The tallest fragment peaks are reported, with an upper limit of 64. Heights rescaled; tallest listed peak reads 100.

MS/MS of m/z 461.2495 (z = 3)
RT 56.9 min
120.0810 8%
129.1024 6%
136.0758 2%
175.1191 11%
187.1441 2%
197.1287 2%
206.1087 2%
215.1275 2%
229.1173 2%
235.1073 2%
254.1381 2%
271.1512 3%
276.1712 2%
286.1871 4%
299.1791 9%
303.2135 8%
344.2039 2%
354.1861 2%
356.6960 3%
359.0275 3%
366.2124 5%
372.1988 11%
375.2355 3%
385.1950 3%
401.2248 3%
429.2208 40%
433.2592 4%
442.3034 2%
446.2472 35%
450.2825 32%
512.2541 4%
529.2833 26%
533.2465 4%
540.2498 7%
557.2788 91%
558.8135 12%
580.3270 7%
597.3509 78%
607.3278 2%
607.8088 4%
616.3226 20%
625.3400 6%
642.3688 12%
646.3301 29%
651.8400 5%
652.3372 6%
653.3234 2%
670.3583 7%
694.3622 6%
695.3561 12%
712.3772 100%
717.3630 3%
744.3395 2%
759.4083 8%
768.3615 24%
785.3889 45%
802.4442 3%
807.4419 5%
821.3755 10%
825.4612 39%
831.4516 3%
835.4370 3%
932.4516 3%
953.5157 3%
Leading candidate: RNTGQLDFFKR (confidence 0.99)
Modifications: none
Molecular formula: C61H96N20O17
Theoretical neutral mass: 1380.7262 Da
Mass error: +0.3 ppm
Bond coverage: 9 of 10
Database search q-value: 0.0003
Protein match: Tenascin-N (Tnn, Q80Z71)
Measured neutral mass: 1380.727 Da
Assignments: 120.08 [imm. F]; 175.12 [y1]; 206.11 [b4-H2O++]; 229.12 [int. LD]; 271.15 [b2]; 276.17 [int. FK]; 286.19 [y2-NH3]; 299.18 [y4++]; 303.21 [y2]; 344.20 [a3]; 354.19 [b3-H2O]; 356.70 [y5++]; 372.20 [b3]; 401.22 [a4]; 429.22 [b4]; 433.26 [y3-NH3]; 450.28 [y3]; 529.28 [a5]; 540.25 [b5-NH3]; 557.28 [b5]; 580.33 [y4-NH3]; 597.35 [y4]; 642.37 [a6]; 670.36 [b6]; 694.36 [y5-H2O]; 695.36 [y5-NH3]; 712.38 [y5]; 768.36 [b7-NH3]; 785.39 [b7]; 825.46 [y6]; 932.45 [b8]; 953.52 [y7]

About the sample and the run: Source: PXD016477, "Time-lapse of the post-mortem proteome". Organism: Mus musculus. Recorded for this sample: strain: CBB6F1; material: mandible (dentary); genotype: wild type; treatment: post-mortem at 21 °C; time: 24 h post-mortem. Cleaved with trypsin. The mass spectrometer was Q Exactive.